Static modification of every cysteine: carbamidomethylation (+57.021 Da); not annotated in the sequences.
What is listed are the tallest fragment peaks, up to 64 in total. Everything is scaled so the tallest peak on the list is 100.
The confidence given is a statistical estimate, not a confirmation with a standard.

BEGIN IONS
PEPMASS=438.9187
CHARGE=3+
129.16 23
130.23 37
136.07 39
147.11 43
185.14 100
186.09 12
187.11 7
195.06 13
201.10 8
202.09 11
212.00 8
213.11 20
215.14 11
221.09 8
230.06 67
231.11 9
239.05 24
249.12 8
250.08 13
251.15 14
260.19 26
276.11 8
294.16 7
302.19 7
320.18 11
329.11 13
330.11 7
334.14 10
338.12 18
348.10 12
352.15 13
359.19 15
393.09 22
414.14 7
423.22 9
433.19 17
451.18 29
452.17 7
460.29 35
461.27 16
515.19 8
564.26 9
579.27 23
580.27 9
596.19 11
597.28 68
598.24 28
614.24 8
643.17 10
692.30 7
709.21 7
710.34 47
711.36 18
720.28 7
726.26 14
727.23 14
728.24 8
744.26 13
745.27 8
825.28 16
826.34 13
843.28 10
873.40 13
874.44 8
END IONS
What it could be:
1. LVDNYIHTVLK, probability 99%
Modified residues: none
Matched intensity: 48%
Measured neutral mass: 1313.734 Da
Assigned peaks:
* 147.11 = y1
* 260.19 = y2
* 359.19 = y3
* 460.29 = y4
* 597.28 = y5
* 710.34 = y6
* 873.40 = y7
* 213.11 = b2
* 579.27 = y5-H2O
* 692.30 = y6-H2O
* 195.06 = b2-H2O
* 294.16 = b5-H2O²⁺
* 185.14 = a2
* 414.14 = a4
* 433.19 = p-H2O³⁺
* 136.07 = Y immonium
* 580.27 = y5-H2O iso1
* 598.24 = y5 iso1
* 711.36 = y6 iso1
* 874.44 = y7 iso1

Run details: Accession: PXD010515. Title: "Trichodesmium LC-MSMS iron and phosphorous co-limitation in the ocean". The sample was prepared from Trichodesmium erythraeum IMS101. Experimental condition: strain: IMS101. The digest was prepared with trypsin. Run on Orbitrap Fusion. Fragment masses are of low resolution, good to about 0.5 m/z.